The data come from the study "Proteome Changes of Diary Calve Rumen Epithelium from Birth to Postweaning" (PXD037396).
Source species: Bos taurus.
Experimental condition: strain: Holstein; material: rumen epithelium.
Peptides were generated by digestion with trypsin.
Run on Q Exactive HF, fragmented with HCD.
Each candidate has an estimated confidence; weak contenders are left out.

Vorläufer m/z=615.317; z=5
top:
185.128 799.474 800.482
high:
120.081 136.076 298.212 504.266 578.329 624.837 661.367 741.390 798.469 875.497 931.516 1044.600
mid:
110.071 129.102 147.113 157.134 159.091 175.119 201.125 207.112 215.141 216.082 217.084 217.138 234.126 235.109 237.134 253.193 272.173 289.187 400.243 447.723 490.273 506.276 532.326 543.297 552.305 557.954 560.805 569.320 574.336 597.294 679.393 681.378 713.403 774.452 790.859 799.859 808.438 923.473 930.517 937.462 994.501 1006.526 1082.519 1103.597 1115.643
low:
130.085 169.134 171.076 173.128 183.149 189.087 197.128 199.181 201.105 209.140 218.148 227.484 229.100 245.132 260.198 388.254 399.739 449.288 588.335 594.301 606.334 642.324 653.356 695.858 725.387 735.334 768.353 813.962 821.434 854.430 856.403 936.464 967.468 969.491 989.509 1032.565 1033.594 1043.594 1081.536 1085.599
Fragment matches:
* 147.113 = y1 +K
* 735.334 = y12²⁺
* 799.859 = y13²⁺ +E
* 856.403 = y14²⁺ +L
* 447.723 = b8²⁺
* 504.266 = b9²⁺ +L
* 560.805 = b10²⁺ +L
* 624.837 = b11²⁺ +Q
* 681.378 = b12²⁺ +L
* 129.102 = y1-H2O
* 130.085 = y1-NH3
* 790.859 = y13-H2O²⁺
* 1081.536 = y18-NH3²⁺
* 989.509 = b9-H2O
* 110.071 = H immonium
* 136.076 = Y immonium
ID: RLEAAHTDLLQLLESEKDLEEAEEYK
Confidence: 0.90
Elemental formula: C133H214N34O49 | Bonds covered: 8 of 25 | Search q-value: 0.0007 | Species: Bos taurus | Observed mass: 3071.549 Da | Residues the ladder does not order: R1-D8, S15-Y25
Probably mixed in: FSADEFFIPR (2+), giving y1 175.119, b2 235.109, y2 272.173, y4 532.326, y5 679.393, y6 808.438, y8 994.501